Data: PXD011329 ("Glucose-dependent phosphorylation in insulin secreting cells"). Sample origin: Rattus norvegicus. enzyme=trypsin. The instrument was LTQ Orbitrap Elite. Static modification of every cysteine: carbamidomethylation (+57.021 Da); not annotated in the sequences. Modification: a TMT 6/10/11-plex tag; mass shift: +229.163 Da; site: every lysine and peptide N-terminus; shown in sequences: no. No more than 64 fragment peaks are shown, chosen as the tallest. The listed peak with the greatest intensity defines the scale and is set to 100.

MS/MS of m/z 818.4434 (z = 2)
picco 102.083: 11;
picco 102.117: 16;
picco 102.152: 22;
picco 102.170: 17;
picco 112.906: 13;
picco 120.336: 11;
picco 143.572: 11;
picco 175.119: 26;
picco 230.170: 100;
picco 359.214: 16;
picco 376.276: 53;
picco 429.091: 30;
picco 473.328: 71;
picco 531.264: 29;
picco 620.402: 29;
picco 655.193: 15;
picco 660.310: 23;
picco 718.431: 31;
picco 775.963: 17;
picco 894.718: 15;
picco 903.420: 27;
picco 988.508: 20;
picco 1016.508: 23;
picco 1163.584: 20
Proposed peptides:
1. EGDEWGIFPK 99%
Mods: only the fixed ones
Elemental formula: C71[13C]8H116N14[15N]2O21
Theoretical neutral mass: 1634.8710 Da
Error: +0.8 ppm
Bond coverage: 7 of 9
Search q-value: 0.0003
Precursor neutral mass: 1634.872 Da
Stretches of unproven order: G2-D3, W5-G6
Peak assignments: cleaved tag = 230.170 | b1 = 359.214 | y1 = 376.276 | y2 = 473.328 | b3 = 531.264 | y3 = 620.402 | b4 = 660.310 | b6 = 903.420 | b7 = 1016.508 | b8 = 1163.584